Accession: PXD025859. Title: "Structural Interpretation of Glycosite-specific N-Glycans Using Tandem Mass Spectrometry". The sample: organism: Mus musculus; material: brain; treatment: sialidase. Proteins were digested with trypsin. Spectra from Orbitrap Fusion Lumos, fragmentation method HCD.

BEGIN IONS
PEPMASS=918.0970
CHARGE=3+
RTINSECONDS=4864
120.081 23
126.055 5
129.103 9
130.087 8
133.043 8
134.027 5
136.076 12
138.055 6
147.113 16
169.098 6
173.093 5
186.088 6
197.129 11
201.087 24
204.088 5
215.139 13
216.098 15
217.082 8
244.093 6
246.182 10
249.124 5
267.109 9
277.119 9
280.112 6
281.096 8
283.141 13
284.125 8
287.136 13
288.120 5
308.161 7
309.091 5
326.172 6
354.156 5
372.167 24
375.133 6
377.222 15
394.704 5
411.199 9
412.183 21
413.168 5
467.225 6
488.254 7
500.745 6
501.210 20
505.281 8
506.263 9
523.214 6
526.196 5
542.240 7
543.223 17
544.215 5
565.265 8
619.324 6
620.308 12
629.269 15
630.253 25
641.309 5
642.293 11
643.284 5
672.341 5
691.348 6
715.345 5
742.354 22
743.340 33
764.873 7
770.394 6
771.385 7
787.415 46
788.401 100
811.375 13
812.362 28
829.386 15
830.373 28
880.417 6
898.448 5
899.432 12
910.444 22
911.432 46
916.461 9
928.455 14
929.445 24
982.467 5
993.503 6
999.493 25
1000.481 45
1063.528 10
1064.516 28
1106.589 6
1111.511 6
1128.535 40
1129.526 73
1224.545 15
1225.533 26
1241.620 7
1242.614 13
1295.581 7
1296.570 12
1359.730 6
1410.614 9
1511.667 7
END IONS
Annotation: imm. F at 120.081; y1-H2O at 129.103; y1-NH3 at 130.087; imm. C(cam) at 133.043; imm. Y at 136.076; y1 at 147.113; internal PA at 169.098; internal AE-CO at 173.093; internal IT-H2O at 197.129; internal AE at 201.087; internal IT at 215.139; internal N(+0.98)Q-CO at 216.098; internal TN(+0.98) at 217.082; internal N(+0.98)Q at 244.093; y2 at 246.182; internal FE-CO at 249.124; internal HE at 267.109; internal FE at 277.119; internal PAN(+0.98) at 284.125; internal TN(+0.98)A at 288.120; b3-H2O at 354.156; b3 at 372.167; internal N(+0.98)QM at 375.133; y3 at 377.222; y7^2 at 394.704; internal PAN(+0.98)Q at 412.183; internal EPAN(+0.98) at 413.168; y4-NH3 at 488.254; b4 at 501.210; y4 at 505.281; internal PAN(+0.98)QM at 543.223; y5 at 620.308; b5 at 629.269; internal PAN(+0.98)QMV at 642.293; y6 at 691.348; b6 at 742.354; b14^2 at 764.873; y7 at 788.401; b7-H2O at 811.375; b7-NH3 at 812.362; b7 at 829.386; y8-H2O at 899.432; b8-H2O at 910.444; b8-NH3 at 911.432; b8 at 928.455; b9-NH3 at 982.467; b9 at 999.493; y9 at 1064.516; b10-NH3 at 1111.511; b10 at 1128.535; y10 at 1224.545; b11 at 1241.620; y11 at 1295.581; y12 at 1410.614; y13 at 1511.667
Proposed peptide: AYHEQLSVAEITN(+0.98)AC(+57.02)FEPAN(+0.98)QMVK
Match confidence: 30%
Also possible: AYHEQ(+0.98)LSVAEITNAC(+57.02)FEPAN(+0.98)QMVK [25%]; AYHEQLSVAEITN(+0.98)AC(+57.02)FEPANQ(+0.98)MVK [20%]; AYHEQ(+0.98)LSVAEITNAC(+57.02)FEPANQ(+0.98)MVK [20%]
Localization is not certain.
Precursor neutral mass: 2751.269 Da